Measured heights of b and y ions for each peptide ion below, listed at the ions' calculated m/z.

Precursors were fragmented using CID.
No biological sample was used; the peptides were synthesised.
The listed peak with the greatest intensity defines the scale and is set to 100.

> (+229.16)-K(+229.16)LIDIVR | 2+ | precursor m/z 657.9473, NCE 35
274.187 2 y2
387.271 66 y3
464.815 60 b4^2+
502.298 4 y4
521.357 22 b5^2+
570.891 20 b6^2+
587.428 11 b1
615.382 4 y5
700.512 6 b2
728.466 8 y6
813.596 7 b3
928.623 100 b4
1041.707 10 b5
1140.776 18 b6

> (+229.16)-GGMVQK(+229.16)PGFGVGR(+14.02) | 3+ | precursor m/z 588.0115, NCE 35
189.135 6 y1
246.156 2 y2
287.192 4 b1
303.672 3 y6^2+
344.213 2 b2
345.224 4 y3
352.198 2 y7^2+
402.246 6 y4
475.254 11 b3
530.827 100 y8^2+
549.314 6 y5
574.322 19 b4
578.849 38 b7^2+
594.856 3 y9^2+
606.336 5 y6
607.360 9 b8^2+
644.390 8 y10^2+
680.894 14 b9^2+
702.381 12 b5
703.389 54 y7
709.911 27 y11^2+
738.421 12 y12^2+
758.939 32 b11^2+
787.450 39 b12^2+
1059.639 2 b6
1060.646 2 y8
1417.803 1 b10

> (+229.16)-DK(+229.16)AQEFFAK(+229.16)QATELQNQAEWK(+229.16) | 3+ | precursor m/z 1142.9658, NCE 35
345.197 21 b1
376.276 47 y1
515.800 5 b5^2+
562.355 47 y2
589.335 5 b6^2+
691.398 26 y3
698.387 16 b8^2+
702.455 11 b2
762.435 42 y4
773.492 11 b3
837.936 5 y12^2+
877.016 74 b9^2+
890.493 26 y5
901.551 21 b4
941.046 84 b10^2+
976.564 84 b11^2+
1004.536 68 y6
1016.565 32 y13^2+
1027.088 26 b12^2+
1030.593 37 b5
1052.084 26 y14^2+
1091.609 100 b13^2+
1125.618 74 y15^2+
1148.151 16 b14^2+
1177.662 11 b6
1199.152 21 y16^2+
1212.181 58 b15^2+
1245.679 53 y8
1263.673 5 y17^2+
1269.202 26 b16^2+
1324.730 32 b7
1327.703 5 y18^2+
1333.231 63 b17^2+
1368.750 42 b18^2+
1374.721 26 y9
1395.767 21 b8
1433.271 84 b19^2+
1475.769 37 y10
1526.311 42 b20^2+
1541.850 26 y20^2+
1546.806 26 y11
1674.865 11 y12
1753.025 11 b9

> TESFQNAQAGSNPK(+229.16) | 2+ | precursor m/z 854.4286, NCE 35
376.276 12 y1
465.198 1 b4
473.328 100 y2
501.283 2 y8^2+
558.304 2 y9^2+
587.371 26 y3
593.257 5 b5
622.333 7 y10^2+
674.403 20 y4
695.867 12 y11^2+
707.299 5 b6
731.425 69 y5
739.383 25 y12^2+
778.337 11 b7
802.462 53 y6
803.905 23 y13^2+
906.395 11 b8
930.521 30 y7
977.432 17 b9
1001.558 16 y8
1034.454 5 b10
1115.601 18 y9
1121.486 7 b11
1235.529 36 b12
1243.659 4 y10
1332.582 2 b13

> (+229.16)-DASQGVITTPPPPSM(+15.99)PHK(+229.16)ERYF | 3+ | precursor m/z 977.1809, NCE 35
345.197 4 b1
485.251 4 y3
603.335 7 y7^2+
631.325 7 b4
688.346 18 b5
787.415 36 b6
817.422 25 y11^2+
865.948 18 y12^2+
900.499 25 b7
914.474 100 y13^2+
964.998 7 y14^2+
1001.547 11 b8
1015.522 7 y15^2+
1072.064 11 y16^2+
1102.594 29 b9
1121.598 14 y17^2+
1205.663 11 y7
1633.836 4 y11
1730.889 4 y12
1827.941 7 y13

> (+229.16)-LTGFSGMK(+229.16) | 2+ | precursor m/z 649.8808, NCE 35
343.254 38 b1
376.276 25 y1
444.302 19 b2
501.323 23 b3
507.316 8 y2
564.338 26 y3
735.424 17 b5
792.445 10 b6
798.438 19 y5
855.460 48 y6
923.486 17 b7
956.507 100 y7

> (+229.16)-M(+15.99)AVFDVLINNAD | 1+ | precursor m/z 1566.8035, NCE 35
547.311 10 b3
659.336 1 y6
694.380 14 b4
758.404 1 y7
809.406 70 b5
908.475 69 b6
1020.500 4 y9
1021.559 100 b7
1119.568 4 y10
1134.643 95 b8
1190.605 6 y11
1248.686 37 b9
1362.729 48 b10
1433.766 64 b11

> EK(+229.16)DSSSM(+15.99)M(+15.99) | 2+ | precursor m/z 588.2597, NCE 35
166.053 3 y1
313.089 96 y2
388.703 7 b5^2+
400.121 51 y3
432.219 29 b6^2+
487.308 44 b2
505.737 100 b7^2+
523.738 4 y7^2+
574.185 67 y5
602.335 8 b3
689.367 59 b4
776.399 65 b5
863.431 48 b6
1010.466 29 b7

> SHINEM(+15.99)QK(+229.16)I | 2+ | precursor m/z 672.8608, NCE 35
225.098 34 b2
338.182 36 b3
382.731 2 y4^2+
452.225 9 b4
489.360 12 y2
504.273 4 y6^2+
560.815 20 y7^2+
581.268 18 b5
607.313 100 b8^2+
617.418 20 y3
629.345 39 y8^2+
728.303 4 b6
764.454 18 y4
856.362 7 b7
893.496 18 y5
1007.539 57 y6
1120.623 30 y7

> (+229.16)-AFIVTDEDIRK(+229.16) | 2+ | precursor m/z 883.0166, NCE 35
301.207 6 b1
376.276 10 y1
445.269 1 y5^2+
448.276 14 b2
532.377 3 y2
561.360 17 b3
645.461 100 y3
659.382 1 y9^2+
660.428 14 b4
695.382 4 b10^2+
732.917 1 y10^2+
760.488 6 y4
761.476 6 b5
876.503 14 b6
889.530 11 y5
1004.557 4 y6
1005.545 6 b7
1105.605 9 y7
1120.572 63 b8
1204.673 11 y8
1233.656 2 b9
1317.758 5 y9
1389.758 4 b10
1464.826 6 y10